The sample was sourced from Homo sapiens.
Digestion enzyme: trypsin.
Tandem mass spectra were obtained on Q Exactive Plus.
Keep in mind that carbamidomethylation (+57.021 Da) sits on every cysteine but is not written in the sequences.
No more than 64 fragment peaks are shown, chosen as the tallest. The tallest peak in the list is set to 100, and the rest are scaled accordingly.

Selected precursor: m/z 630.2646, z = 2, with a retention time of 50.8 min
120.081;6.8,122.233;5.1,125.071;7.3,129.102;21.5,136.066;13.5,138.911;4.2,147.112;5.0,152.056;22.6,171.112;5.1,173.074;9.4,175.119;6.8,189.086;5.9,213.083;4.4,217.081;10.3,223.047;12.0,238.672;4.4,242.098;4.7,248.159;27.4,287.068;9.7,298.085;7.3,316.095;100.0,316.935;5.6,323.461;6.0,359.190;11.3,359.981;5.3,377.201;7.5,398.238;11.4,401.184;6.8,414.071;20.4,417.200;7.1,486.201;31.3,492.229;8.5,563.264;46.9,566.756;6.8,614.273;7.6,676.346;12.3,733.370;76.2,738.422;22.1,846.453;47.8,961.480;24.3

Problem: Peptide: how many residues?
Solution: 11 residues in total.

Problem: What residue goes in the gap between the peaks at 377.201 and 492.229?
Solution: The step is 115.028; aspartate (D) has residue mass 115.027 and matches it.

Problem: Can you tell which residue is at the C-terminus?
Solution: That is lysine (K).

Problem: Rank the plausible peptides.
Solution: S[Phospho]MDLGIADETK
Posterior probability: 0.99

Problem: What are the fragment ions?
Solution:
316.095  b3-H3PO4
733.370  y7
846.453  y8
563.264  y5
486.201  b5-H3PO4
248.159  y2
961.480  y9
129.102  y1-H2O
414.071  b3
676.346  y6
359.190  y3-H2O
492.229  y4
377.201  y3
171.112  int. LG
147.112  y1

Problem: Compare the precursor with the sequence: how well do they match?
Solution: The deviation from the calculated m/z of 630.2649 is -0.5 ppm.

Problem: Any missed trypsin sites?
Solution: No missed sites.